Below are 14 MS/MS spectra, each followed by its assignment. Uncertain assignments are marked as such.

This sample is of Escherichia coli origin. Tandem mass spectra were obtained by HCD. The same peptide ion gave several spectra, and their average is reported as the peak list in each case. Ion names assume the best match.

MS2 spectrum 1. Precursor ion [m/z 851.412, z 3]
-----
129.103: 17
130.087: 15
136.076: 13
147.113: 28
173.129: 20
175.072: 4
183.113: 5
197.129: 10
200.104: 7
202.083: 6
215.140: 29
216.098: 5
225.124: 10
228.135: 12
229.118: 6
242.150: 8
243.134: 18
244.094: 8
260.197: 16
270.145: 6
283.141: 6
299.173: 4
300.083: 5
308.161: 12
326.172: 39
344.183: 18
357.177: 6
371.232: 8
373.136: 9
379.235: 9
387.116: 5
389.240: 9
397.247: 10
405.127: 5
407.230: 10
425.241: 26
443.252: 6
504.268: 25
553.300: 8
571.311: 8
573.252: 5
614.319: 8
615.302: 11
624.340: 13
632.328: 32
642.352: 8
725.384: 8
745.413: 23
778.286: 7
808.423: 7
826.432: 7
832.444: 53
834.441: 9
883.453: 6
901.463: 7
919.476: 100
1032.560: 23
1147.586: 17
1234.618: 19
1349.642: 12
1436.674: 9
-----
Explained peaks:
147.113	y1 +K
260.197	y2 +I
389.240	y3 +E
504.268	y4 +D
632.328	y5 +Q
745.413	y6 +I
832.444	y7 +S
919.476	y8 +S
1032.560	y9 +L
1147.586	y10 +D
1234.618	y11 +S
1349.642	y12 +D
1436.674	y13 +S
243.134	b2 +EL
344.183	b3 +T
443.252	b4 +V
571.311	b5 +Q
642.352	b6 +A
901.463	b9 +TTG
129.103	y1-H2O
130.087	y1-NH3
371.232	y3-H2O
614.319	y5-H2O
615.302	y5-NH3
225.124	b2-H2O
326.172	b3-H2O
425.241	b4-H2O
553.300	b5-H2O
624.340	b6-H2O
725.384	b7-H2O
826.432	b8-H2O
883.453	b9-H2O
215.140	a2
175.072	internal-SS
200.104	internal-QA
202.083	internal-NS
216.098	internal-TN
228.135	internal-VQ
229.118	internal-DL
242.150	internal-IQ
244.094	internal-QD
299.173	internal-VQA
357.177	internal-IQD
373.136	internal-QDE
405.127	internal-SDSD
Call: ELTVQATTGTNSDSDLSSIQDEIK
Assignment confidence: firm
PTMs: none
Order not fixed by the main ion series: E1-L2, T7-G9, T10-N11

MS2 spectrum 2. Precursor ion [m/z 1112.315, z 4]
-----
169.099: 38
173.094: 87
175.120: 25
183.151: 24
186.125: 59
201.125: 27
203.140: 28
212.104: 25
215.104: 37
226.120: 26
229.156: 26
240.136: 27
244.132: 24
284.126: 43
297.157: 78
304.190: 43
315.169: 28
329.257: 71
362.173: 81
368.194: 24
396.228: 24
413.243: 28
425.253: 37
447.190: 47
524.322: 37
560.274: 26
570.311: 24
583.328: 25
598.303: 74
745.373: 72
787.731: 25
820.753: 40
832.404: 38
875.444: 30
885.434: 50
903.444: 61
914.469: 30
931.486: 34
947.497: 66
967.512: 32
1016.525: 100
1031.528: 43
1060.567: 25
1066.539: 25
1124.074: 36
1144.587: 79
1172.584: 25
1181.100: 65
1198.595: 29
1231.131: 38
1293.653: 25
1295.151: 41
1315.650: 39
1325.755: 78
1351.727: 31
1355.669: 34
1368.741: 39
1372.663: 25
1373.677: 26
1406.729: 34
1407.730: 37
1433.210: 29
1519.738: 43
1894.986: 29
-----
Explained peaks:
203.140	y2 +AI
304.190	y3 +T
215.104	b2 +DV
362.173	b3 +F
598.303	b5 +VH
745.373	b6 +F
832.404	b7 +S
903.444	b8 +A
1016.525	b9 +I
1144.587	b10 +Q
1315.650	b12 +GN
1372.663	b13 +G
1519.738	b14 +F
931.486	b17²⁺ +KTL
1031.528	b19²⁺ +AE
1124.074	b21²⁺ +GQ
1181.100	b22²⁺ +N
787.731	b22³⁺
820.753	b23³⁺ +V
1295.151	b24²⁺ +E
1433.210	b26²⁺ +FE
885.434	b8-H2O
1172.584	b22-NH3²⁺
570.311	a5
875.444	a8
169.099	internal-PA
173.094	internal-TA
186.125	internal-KG
201.125	internal-VT
226.120	internal-GPA
240.136	internal-PAA
297.157	internal-GPAA
315.169	internal-NVT
1373.677	b13 13C
Call: DVFVHFSAIQGNGFKTLAEGQNVEFEIQDGQKGPAAVNVTAI
Assignment confidence: good
PTMs: none
Order not fixed by the main ion series: D1-V2, V4-H5, G11-N12, K15-L17, A18-E19, G20-Q21, F25-E26, I27-V39, A41-I42

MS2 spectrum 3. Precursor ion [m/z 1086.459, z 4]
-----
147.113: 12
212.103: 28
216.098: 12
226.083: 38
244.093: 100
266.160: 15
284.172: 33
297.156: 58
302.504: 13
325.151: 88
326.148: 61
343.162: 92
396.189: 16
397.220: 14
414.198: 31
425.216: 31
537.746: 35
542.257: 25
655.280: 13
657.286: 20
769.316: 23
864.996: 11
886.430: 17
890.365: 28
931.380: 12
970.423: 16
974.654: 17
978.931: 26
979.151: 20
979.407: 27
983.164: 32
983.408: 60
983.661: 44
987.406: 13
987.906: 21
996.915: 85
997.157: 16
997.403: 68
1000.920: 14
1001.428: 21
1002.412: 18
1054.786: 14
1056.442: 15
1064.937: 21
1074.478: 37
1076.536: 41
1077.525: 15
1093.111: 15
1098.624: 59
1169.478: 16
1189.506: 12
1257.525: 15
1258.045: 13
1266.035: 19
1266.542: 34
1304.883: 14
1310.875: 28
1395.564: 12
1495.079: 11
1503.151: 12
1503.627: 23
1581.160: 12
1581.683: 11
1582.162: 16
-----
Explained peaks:
147.113	y1 +K
284.172	y2 +H
542.257	y4 +EE
657.286	y5 +D
886.430	y7 +TK
1074.478	y9 +GM
537.746	y9²⁺
1189.506	y10 +D
890.365	y16²⁺
1064.937	y19²⁺ +HPD
1266.035	y23²⁺
1395.564	y26²⁺ +GSD
1002.412	y28³⁺ +NT
1581.160	y30²⁺ +GV
1000.920	y38⁴⁺
244.093	b2 +EN
343.162	b3 +V
414.198	b4 +A
1310.875	b38³⁺
266.160	y2-H2O
987.406	y18-H2O²⁺
987.906	y18-NH3²⁺
1257.525	y23-NH3²⁺
226.083	b2-H2O
325.151	b3-H2O
396.189	b4-H2O
216.098	a2
212.103	internal-PN
326.148	internal-PNN
425.216	internal-PNNV
1258.045	y23-NH3²⁺ 13C
1266.542	y23²⁺ 13C
1581.683	y30²⁺ 13C
1582.162	y30²⁺ 13C2
Call: ENVAPNNVDNN[Deamidated]GVNTGSDGTMLHPDGSSMNNDGMTKDEEHK
Assignment confidence: tentative
Lower-ranked matches: ENVAPN[Deamidated]NVDNNGVNTGSDGTMLHPDGSSMNNDGMTKDEEHK - speculative; ENVAPNN[Deamidated]VDNNGVNTGSDGTMLHPDGSSMNNDGMTKDEEHK - speculative; ENVAPNNVDN[Deamidated]NGVNTGSDGTMLHPDGSSMNNDGMTKDEEHK - speculative

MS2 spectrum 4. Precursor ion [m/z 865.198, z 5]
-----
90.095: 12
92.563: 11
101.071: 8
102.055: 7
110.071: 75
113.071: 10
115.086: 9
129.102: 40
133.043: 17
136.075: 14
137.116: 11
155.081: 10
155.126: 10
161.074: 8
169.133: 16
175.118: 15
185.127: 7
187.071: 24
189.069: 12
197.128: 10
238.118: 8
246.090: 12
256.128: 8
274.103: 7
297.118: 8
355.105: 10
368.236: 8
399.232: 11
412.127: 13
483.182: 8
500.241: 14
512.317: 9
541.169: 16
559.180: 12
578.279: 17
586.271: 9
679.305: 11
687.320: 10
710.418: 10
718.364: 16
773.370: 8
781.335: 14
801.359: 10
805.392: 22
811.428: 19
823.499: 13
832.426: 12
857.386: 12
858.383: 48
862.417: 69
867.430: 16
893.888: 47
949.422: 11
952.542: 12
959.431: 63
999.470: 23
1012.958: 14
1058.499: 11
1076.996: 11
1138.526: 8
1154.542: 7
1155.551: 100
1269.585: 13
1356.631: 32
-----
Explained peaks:
175.118	y1 +R
718.364	y6
805.392	y7 +S
862.417	y8 +G
999.470	y9 +H
500.241	y9²⁺
781.335	y14²⁺
893.888	y16²⁺ +PQ
857.386	y25³⁺
399.232	b3 +EIR
512.317	b4 +I
710.418	b6 +PT
823.499	b7 +L
952.542	b8 +E
1356.631	b11 +EC[Carbamidomethyl]D
1012.958	b18²⁺
1076.996	b19²⁺ +K
102.055	a1
238.118	internal-PGT-H2O
256.128	internal-PGT
101.071	imm Q
110.071	imm H
133.043	imm C(cam)
Call: EIRIPTLEEC[Carbamidomethyl]DVC[Carbamidomethyl]HGSGAKPGTQPQTC[Carbamidomethyl]PTCHGSGQVQMR
Assignment confidence: good
PTMs: carbamidomethylation on C10, carbamidomethylation on C13 and carbamidomethylation on C27
Order not fixed by the main ion series: E1-R3, P5-T6, E9-D11, V12-H14, G15-A18, P20-Q23, P24-Q25, T26-C30, G34-M38

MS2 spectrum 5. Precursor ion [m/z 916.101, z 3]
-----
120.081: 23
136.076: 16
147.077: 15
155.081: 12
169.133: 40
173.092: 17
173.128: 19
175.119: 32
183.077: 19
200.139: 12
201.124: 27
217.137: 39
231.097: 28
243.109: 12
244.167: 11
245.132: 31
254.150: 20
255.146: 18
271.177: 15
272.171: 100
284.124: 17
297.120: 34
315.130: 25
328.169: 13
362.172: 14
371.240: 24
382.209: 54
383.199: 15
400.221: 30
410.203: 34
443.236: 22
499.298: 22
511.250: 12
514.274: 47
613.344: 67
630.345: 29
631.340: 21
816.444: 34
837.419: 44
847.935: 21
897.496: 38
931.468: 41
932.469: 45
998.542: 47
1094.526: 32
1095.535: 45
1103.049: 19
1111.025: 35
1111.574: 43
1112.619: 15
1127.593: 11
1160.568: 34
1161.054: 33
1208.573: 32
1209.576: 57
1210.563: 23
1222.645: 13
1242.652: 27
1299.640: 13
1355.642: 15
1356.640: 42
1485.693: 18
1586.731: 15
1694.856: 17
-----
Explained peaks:
175.119	y1 +R
272.171	y2 +P
443.236	y4 +GN
514.274	y5 +A
613.344	y6 +V
897.496	y9 +GNI
998.542	y10 +T
837.419	y15²⁺
183.077	b2 +E[Glu->pyro-Glu]A
297.120	b4 +GG
410.203	b5 +I
1210.563	b13
255.146	y2-NH3
1111.025	y21-NH3²⁺
155.081	a2
382.209	a5
243.109	internal-AGN
362.172	internal-M[Oxidation]LT
120.081	imm F
136.076	imm Y
Call: E[Glu->pyro-Glu]AGGIVSDFTGGHN[Deamidated]YM[Oxidation]LTGNIVAGNPR
Assignment confidence: good
PTMs: cyclisation to pyroglutamate on E1, deamidation on N14 and oxidation on M16
Order not fixed by the main ion series: E1-A2, V6-G12, N14-L17, G19-I21, G24-N25

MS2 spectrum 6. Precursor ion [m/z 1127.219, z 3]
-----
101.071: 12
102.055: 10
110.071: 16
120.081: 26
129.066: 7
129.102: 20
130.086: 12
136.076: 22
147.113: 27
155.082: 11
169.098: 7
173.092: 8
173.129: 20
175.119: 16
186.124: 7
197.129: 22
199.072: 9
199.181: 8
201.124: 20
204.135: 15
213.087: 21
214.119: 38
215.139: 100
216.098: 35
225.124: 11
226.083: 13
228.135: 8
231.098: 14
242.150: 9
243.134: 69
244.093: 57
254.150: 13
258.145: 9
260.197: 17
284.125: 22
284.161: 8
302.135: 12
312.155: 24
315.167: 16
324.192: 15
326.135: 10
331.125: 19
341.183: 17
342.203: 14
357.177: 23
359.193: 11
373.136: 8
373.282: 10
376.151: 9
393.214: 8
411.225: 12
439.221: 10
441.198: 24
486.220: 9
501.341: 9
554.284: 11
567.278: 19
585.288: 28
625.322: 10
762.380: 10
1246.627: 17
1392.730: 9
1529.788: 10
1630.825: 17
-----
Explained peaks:
147.113	y1 +K
260.197	y2 +I
373.282	y3 +L
501.341	y4 +Q
243.134	b2 +EI
342.203	b3 +V
585.288	b5 +NE
129.102	y1-H2O
130.086	y1-NH3
1392.730	y12-CH4SO
1529.788	y13-CH4SO
225.124	b2-H2O
324.192	b3-H2O
439.221	b4-NH3
567.278	b5-H2O
102.055	a1
215.139	a2
284.125	internal-ATE-H2O
302.135	internal-ATE
312.155	internal-PDV
357.177	internal-NEI
376.151	internal-YPD
441.198	internal-PDVE
554.284	internal-PDVEL
625.322	internal-PDVELA
101.071	imm Q
110.071	imm H
136.076	imm Y
Call: EIVNEIATEYPDVELAHM[Oxidation]YIDNATMQLIK
Assignment confidence: tentative
Lower-ranked matches: EIVNEIATEYPDVELAHMYIDNATM[Oxidation]QLIK - speculative

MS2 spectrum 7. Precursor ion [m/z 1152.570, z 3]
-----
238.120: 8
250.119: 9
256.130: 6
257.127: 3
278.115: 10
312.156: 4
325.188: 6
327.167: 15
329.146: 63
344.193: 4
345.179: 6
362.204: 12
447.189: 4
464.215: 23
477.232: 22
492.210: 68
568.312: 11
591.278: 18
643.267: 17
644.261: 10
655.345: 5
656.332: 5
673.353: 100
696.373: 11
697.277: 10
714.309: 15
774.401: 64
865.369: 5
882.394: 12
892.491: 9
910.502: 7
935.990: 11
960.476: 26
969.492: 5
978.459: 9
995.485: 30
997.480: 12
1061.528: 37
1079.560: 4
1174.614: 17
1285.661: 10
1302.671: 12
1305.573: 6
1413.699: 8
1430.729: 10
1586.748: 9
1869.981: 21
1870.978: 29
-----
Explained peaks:
362.204	y3 +QSK
477.232	y4 +D
673.353	y6 +PV
774.401	y7 +T
960.476	y8 +W
1061.528	y9 +T
1174.614	y10 +L
1302.671	y11 +Q
1430.729	y12 +Q
1869.981	y17
329.146	b3 +DVN
492.210	b4 +Y
591.278	b5 +V
1305.573	b12
1586.748	b15 +PAI
344.193	y3-H2O
345.179	y3-NH3
655.345	y6-H2O
656.332	y6-NH3
1413.699	y12-NH3
464.215	a4
238.120	internal-PSA-H2O
250.119	internal-NY-CO
256.130	internal-PSA
257.127	internal-QQ
278.115	internal-NY
312.156	internal-PVD
325.188	internal-VPQ
327.167	internal-PSAA
568.312	internal-PSAALQ
644.261	internal-PQN[Deamidated]TSD
1870.978	y17 13C
Call: DVNYVPQN[Deamidated]TSDAPAIPSAALQQLTWTPVDQSK
Assignment confidence: good
PTMs: deamidation on N8
Order not fixed by the main ion series: D1-N3, P6-A12, P13-I15, P16-L20, P27-V28, Q30-K32

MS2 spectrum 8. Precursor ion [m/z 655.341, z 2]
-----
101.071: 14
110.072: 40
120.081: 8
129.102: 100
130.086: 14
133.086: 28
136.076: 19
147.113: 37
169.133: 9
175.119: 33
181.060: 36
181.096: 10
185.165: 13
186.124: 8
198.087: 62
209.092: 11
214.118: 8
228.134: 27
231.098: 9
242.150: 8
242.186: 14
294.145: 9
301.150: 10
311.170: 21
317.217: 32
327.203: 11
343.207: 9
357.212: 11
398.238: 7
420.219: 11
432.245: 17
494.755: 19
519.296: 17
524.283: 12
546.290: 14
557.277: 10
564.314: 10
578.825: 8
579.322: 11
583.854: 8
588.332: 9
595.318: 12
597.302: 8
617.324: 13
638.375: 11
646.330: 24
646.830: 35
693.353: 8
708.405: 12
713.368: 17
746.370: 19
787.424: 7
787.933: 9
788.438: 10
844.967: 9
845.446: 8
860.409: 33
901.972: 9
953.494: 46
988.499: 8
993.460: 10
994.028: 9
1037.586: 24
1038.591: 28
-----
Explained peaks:
147.113	y1 +K
317.217	y3 +GL
432.245	y4 +N[Deamidated]
546.290	y5 +N
617.324	y6 +A
746.370	y7 +E
860.409	y8 +N
988.499	y9 +K
494.755	y9²⁺
209.092	b2 +E[Glu->pyro-Glu]P
564.314	b5 +IKN
693.353	b6 +E
993.460	b9 +ANN[Deamidated]
129.102	y1-H2O
130.086	y1-NH3
242.186	y2-H2O
181.096	a2
646.330	precursor-H2O²⁺
646.830	precursor-NH3²⁺
Call: E[Glu->pyro-Glu]PIKNEANN[Deamidated]GLK
Assignment confidence: firm
PTMs: cyclisation to pyroglutamate on E1 and deamidation on N9
Order not fixed by the main ion series: E1-P2, G10-L11

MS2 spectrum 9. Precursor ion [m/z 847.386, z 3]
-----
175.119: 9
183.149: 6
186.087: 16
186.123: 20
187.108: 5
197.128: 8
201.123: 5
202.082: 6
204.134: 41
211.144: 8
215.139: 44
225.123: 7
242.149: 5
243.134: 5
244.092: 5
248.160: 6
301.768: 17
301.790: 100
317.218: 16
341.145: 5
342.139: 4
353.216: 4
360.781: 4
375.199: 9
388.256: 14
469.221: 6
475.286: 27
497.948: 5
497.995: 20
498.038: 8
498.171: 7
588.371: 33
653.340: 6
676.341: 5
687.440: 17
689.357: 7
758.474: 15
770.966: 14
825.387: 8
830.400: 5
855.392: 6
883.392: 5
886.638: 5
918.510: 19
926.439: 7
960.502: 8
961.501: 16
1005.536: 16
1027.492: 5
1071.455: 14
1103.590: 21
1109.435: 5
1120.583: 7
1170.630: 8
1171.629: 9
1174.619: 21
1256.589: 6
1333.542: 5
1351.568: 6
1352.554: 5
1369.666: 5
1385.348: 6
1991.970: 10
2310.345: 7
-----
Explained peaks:
204.134	y2 +GK
317.218	y3 +I
388.256	y4 +A
475.286	y5 +S
588.371	y6 +L
687.440	y7 +V
758.474	y8 +A
918.510	y9 +C[Carbamidomethyl]
1005.536	y10 +S
225.123	b2 +E[Glu->pyro-Glu]I
883.392	b8
186.123	y2-H2O
187.108	y2-NH3
197.128	a2
855.392	a8
242.149	internal-AIG
Call: E[Glu->pyro-Glu]IGYVHSDM[Oxidation]GFDAN[Deamidated]SC[Carbamidomethyl]AVLSAIGK
Assignment confidence: firm
PTMs: cyclisation to pyroglutamate on E1, oxidation on M9, deamidation on N14 and carbamidomethylation on C16
Order not fixed by the main ion series: E1-I2, G3-D8, M9-N14, G23-K24

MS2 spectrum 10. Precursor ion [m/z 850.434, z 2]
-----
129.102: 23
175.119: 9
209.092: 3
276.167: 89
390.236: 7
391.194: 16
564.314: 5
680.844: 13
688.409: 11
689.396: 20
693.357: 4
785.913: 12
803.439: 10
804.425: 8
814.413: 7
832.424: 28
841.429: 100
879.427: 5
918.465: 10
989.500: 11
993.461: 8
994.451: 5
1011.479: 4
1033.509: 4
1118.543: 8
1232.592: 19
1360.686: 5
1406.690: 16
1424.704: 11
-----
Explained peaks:
175.119	y1 +R
276.167	y2 +T
391.194	y3 +N[Deamidated]
689.396	y6 +GLK
804.425	y7 +N[Deamidated]
918.465	y8 +N
989.500	y9 +A
1118.543	y10 +E
1232.592	y11 +N
1360.686	y12 +K
680.844	y12²⁺
785.913	y14²⁺ +PI
1011.479	b9
1424.704	b13
209.092	b2-H2O
564.314	b5-H2O
693.357	b6-H2O
879.427	b8-NH3
993.461	b9-H2O
994.451	b9-NH3
1406.690	b13-H2O
841.429	precursor-H2O²⁺
Call: EPIKNEANN[Deamidated]GLKN[Deamidated]TR
Assignment confidence: good
PTMs: deamidation on N9 and deamidation on N13
Order not fixed by the main ion series: P2-I3, G10-K12

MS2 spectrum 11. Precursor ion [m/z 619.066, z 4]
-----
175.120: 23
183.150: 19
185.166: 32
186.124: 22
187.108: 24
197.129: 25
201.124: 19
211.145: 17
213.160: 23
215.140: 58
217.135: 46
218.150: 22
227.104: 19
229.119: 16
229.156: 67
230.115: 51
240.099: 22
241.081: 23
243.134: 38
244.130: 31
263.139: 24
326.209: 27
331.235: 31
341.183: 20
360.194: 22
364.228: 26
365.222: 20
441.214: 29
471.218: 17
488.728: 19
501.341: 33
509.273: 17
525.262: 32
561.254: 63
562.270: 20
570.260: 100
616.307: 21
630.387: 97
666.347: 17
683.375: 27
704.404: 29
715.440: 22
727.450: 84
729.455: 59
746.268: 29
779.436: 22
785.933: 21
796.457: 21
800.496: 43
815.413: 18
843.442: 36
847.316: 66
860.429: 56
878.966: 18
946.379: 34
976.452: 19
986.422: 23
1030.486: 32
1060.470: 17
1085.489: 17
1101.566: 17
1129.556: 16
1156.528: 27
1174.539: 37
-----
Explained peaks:
218.150	y2 +AK
331.235	y3 +L
501.341	y5 +AV
630.387	y6 +E
729.455	y7 +V
800.496	y8 +A
243.134	b2 +EL
1174.539	b10
201.124	y2-NH3
986.422	b8-H2O
1085.489	b9-H2O
1156.528	b10-H2O
215.140	a2
Call: ELMDNMRNVALEEQAVEAVLAK
Assignment confidence: good
PTMs: none
Order not fixed by the main ion series: E1-L2, M3-A10, L11-Q14, A18-V19, A21-K22

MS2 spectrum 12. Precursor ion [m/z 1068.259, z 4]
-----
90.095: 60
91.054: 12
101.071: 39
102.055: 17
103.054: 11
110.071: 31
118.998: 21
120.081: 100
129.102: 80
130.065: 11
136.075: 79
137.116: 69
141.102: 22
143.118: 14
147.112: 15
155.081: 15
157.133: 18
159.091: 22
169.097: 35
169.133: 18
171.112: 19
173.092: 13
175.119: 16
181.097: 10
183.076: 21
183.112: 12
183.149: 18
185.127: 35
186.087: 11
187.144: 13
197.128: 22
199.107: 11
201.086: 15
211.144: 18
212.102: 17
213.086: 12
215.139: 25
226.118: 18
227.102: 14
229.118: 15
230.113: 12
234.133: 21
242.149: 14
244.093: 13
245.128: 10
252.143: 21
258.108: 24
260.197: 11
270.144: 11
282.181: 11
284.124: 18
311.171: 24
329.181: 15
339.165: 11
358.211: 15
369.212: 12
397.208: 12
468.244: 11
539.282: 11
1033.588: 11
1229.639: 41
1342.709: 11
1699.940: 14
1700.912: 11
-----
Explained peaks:
147.112	y1 +K
260.197	y2 +L
201.086	b2 +EA
258.108	b3 +G
129.102	y1-H2O
183.076	b2-H2O
339.165	b4-H2O
102.055	a1
173.092	a2
230.113	a3
101.071	imm Q
120.081	imm F
136.075	imm Y
Call: EAGVQEADFLAN[Deamidated]VDKLSEDAFDDQCTGANPRYPLISELK
Assignment confidence: tentative
Lower-ranked matches: EAGVQEADFLANVDKLSEDAFDDQCTGAN[Deamidated]PRYPLISELK - speculative

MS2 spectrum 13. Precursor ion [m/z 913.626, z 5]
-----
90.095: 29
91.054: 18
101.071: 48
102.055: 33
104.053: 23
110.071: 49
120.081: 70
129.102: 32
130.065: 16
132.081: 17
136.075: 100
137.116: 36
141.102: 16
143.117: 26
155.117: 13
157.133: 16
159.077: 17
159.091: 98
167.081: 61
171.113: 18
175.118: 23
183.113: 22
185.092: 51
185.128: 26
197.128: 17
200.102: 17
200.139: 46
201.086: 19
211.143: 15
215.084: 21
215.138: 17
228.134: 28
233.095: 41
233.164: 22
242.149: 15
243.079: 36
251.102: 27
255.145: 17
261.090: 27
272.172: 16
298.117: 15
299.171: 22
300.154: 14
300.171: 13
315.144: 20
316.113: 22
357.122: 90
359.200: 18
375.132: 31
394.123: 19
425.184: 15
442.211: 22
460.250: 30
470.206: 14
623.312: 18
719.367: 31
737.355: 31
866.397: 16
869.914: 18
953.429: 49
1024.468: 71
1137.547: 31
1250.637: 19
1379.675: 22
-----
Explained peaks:
175.118	y1 +R
272.172	y2 +P
359.200	y3 +S
460.250	y4 +T
623.312	y5 +Y
737.355	y6 +N
866.397	y7 +E
953.429	y8 +S
1024.468	y9 +A
1137.547	y10 +I
1250.637	y11 +L
1379.675	y12 +E
243.079	b2 +E[Glu->pyro-Glu]M
357.122	b3 +N
470.206	b4 +I
255.145	y2-NH3
215.084	a2
442.211	a4
157.133	internal-IA-CO
159.077	internal-AS
167.081	internal-SP-H2O
185.092	internal-SP
185.128	internal-IA
200.102	internal-QA
200.139	internal-NI-CO
201.086	internal-AE
228.134	internal-NI
299.171	internal-NIA
300.154	internal-IAD
300.171	internal-LW
315.144	internal-WQ
316.113	internal-DAE
394.123	internal-DYD
101.071	imm Q
102.055	imm E
104.053	imm M
110.071	imm H
136.075	imm Y
159.091	imm W
Call: E[Glu->pyro-Glu]MNIADYDAELWQAM[Oxidation]EQEKVRQEEHIELIASENYTSPR
Assignment confidence: good
PTMs: cyclisation to pyroglutamate on E1 and oxidation on M15
Order not fixed by the main ion series: E1-M2, A5-I26

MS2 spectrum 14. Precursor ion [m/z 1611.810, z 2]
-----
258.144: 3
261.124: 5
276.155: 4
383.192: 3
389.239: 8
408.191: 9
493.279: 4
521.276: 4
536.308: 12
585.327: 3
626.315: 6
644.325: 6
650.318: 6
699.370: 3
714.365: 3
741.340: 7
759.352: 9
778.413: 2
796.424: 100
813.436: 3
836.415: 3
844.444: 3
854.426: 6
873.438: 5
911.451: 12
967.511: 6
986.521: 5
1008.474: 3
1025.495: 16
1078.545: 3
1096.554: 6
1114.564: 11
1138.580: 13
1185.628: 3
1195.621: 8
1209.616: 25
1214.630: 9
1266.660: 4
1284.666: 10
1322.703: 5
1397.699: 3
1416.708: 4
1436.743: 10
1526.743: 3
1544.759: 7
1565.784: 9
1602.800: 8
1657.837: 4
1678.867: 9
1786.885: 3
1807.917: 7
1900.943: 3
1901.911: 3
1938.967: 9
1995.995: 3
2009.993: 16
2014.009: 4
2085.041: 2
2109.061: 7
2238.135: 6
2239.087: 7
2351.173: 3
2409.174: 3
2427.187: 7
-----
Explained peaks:
276.155	y2 +EK
389.239	y3 +I
536.308	y4 +F
699.370	y5 +Y
796.424	y6 +P
911.451	y7 +D
1025.495	y8 +N
1138.580	y9 +L
1209.616	y10 +A
1322.703	y11 +I
1436.743	y12 +N
1565.784	y13 +E
1678.867	y14 +L
1807.917	y15 +E
1938.967	y16 +M
2009.993	y17 +A
2109.061	y18 +V
2351.173	y20 +LE
644.325	b6
759.352	b7 +D
1114.564	b10 +LLE
1284.666	b12 +VA
1544.759	b14 +ME
1657.837	b15 +L
1786.885	b16 +E
2014.009	b18 +NI
2085.041	b19 +A
2427.187	b22 +LND
258.144	y2-H2O
778.413	y6-H2O
1008.474	y8-NH3
383.192	b4-H2O
626.315	b6-H2O
741.340	b7-H2O
854.426	b8-H2O
967.511	b9-H2O
1096.554	b10-H2O
1195.621	b11-H2O
1266.660	b12-H2O
1397.699	b13-H2O
1526.743	b14-H2O
1995.995	b18-H2O
2409.174	b22-H2O
1602.800	precursor-H2O²⁺
261.124	internal-PY
408.191	internal-PYF
521.276	internal-PYFI
650.318	internal-PYFIE
Call: ELGTKDDLLEVAMELENIALNDPYFIEK
Assignment confidence: firm
PTMs: none
Order not fixed by the main ion series: E1-D6, L9-E10, E27-K28